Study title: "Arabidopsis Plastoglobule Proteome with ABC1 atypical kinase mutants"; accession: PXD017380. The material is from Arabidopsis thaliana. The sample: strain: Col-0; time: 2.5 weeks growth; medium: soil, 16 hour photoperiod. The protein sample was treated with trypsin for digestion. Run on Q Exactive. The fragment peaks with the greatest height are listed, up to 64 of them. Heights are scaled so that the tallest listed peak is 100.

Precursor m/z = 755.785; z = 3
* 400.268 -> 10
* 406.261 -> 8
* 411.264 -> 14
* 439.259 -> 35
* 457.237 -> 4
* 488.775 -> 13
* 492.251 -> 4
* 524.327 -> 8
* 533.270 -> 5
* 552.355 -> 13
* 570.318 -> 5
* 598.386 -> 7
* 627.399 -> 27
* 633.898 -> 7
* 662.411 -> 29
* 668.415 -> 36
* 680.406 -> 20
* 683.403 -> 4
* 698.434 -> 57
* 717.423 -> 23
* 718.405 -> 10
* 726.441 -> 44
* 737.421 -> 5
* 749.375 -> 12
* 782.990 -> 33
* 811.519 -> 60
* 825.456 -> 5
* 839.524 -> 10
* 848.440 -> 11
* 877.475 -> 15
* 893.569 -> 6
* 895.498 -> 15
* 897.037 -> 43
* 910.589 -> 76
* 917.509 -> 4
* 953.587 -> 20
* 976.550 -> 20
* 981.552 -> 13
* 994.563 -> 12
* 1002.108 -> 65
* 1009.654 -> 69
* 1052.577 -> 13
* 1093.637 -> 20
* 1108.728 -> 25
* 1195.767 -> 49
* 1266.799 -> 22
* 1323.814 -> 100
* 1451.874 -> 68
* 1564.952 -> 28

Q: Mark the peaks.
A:
- 400.268: y3
- 406.261: y7^2+
- 439.259: int PLDL
- 598.386: y11^2+
- 627.399: y5
- 633.898: y12^2+
- 662.411: y13^2+
- 698.434: y6
- 717.423: y14-H2O^2+
- 726.441: y14^2+
- 782.990: y15^2+
- 811.519: y7
- 839.524: y16^2+
- 893.569: y8-NH3
- 897.037: y17^2+
- 910.589: y8
- 953.587: y18^2+
- 981.552: b9-H2O
- 1002.108: y19^2+
- 1009.654: y9
- 1052.577: b10-H2O
- 1108.728: y10
- 1195.767: y11
- 1266.799: y12
- 1323.814: y13
- 1451.874: y14
- 1564.952: y15

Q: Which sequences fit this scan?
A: YVPLDLLQGASVVVLANLKPR
Reliability: 99%